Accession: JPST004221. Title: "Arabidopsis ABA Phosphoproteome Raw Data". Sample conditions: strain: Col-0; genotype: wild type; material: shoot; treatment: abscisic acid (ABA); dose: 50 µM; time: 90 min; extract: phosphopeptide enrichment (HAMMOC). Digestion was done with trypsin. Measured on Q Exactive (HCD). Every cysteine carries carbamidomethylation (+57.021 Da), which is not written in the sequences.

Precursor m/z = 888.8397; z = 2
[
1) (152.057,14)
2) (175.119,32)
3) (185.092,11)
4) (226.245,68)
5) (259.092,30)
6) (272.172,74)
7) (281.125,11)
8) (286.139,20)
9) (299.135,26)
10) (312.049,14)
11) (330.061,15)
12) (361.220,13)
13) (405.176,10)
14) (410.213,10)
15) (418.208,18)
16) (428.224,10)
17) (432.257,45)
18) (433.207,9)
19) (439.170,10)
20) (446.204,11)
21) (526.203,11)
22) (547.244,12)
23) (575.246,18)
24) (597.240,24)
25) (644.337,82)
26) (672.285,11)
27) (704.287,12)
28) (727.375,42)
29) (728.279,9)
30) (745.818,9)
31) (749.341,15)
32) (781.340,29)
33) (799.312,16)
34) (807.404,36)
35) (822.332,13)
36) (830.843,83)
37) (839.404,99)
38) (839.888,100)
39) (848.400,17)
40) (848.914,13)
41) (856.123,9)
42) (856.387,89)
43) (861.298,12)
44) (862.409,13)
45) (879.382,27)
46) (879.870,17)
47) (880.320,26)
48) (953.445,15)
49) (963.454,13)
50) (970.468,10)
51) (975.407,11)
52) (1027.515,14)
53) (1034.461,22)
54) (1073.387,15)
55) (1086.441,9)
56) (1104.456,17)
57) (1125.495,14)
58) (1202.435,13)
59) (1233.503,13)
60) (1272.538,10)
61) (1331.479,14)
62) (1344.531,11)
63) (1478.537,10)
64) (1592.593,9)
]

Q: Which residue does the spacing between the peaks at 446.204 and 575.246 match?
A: The gap amounts to 129.042; the matching residue is glutamate (E) at residue mass 129.043.

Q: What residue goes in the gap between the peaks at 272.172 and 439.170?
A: It works out to 166.998, which fits serine (S) with phosphorylation (residue mass 166.998).

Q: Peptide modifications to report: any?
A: Yes. Modification(s): phosphorylation on S13.

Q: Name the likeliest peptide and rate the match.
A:
* PSNFEENCAMASS(+79.97)PR 0.98

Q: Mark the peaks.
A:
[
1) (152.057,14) [n/a]
2) (175.119,32) [y1]
3) (185.092,11) [b2]
4) (226.245,68) [n/a]
5) (259.092,30) [n/a]
6) (272.172,74) [y2]
7) (281.125,11) [b3-18]
8) (286.139,20) [n/a]
9) (299.135,26) [b3]
10) (312.049,14) [n/a]
11) (330.061,15) [n/a]
12) (361.220,13) [n/a]
13) (405.176,10) [n/a]
14) (410.213,10) [n/a]
15) (418.208,18) [a4]
16) (428.224,10) [y4-98]
17) (432.257,45) [n/a]
18) (433.207,9) [n/a]
19) (439.170,10) [y3]
20) (446.204,11) [b4]
21) (526.203,11) [y4]
22) (547.244,12) [n/a]
23) (575.246,18) [b5]
24) (597.240,24) [y5]
25) (644.337,82) [n/a]
26) (672.285,11) [n/a]
27) (704.287,12) [b6]
28) (727.375,42) [n/a]
29) (728.279,9) [y6]
30) (745.818,9) [n/a]
31) (749.341,15) [n/a]
32) (781.340,29) [n/a]
33) (799.312,16) [y7]
34) (807.404,36) [n/a]
35) (822.332,13) [n/a]
36) (830.843,83) [n/a]
37) (839.404,99) [n/a]
38) (839.888,100) [n/a]
39) (848.400,17) [n/a]
40) (848.914,13) [n/a]
41) (856.123,9) [n/a]
42) (856.387,89) [n/a]
43) (861.298,12) [n/a]
44) (862.409,13) [n/a]
45) (879.382,27) [n/a]
46) (879.870,17) [n/a]
47) (880.320,26) [precursor-17^2]
48) (953.445,15) [n/a]
49) (963.454,13) [n/a]
50) (970.468,10) [n/a]
51) (975.407,11) [y9-98]
52) (1027.515,14) [n/a]
53) (1034.461,22) [n/a]
54) (1073.387,15) [y9]
55) (1086.441,9) [n/a]
56) (1104.456,17) [y10-98]
57) (1125.495,14) [n/a]
58) (1202.435,13) [y10]
59) (1233.503,13) [y11-98]
60) (1272.538,10) [n/a]
61) (1331.479,14) [y11]
62) (1344.531,11) [n/a]
63) (1478.537,10) [y12]
64) (1592.593,9) [y13]
]

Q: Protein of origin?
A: Auxin efflux carrier component 3 (PIN3, Q9S7Z8), residues 282 to 296 (other genes whose proteins hold it: 2).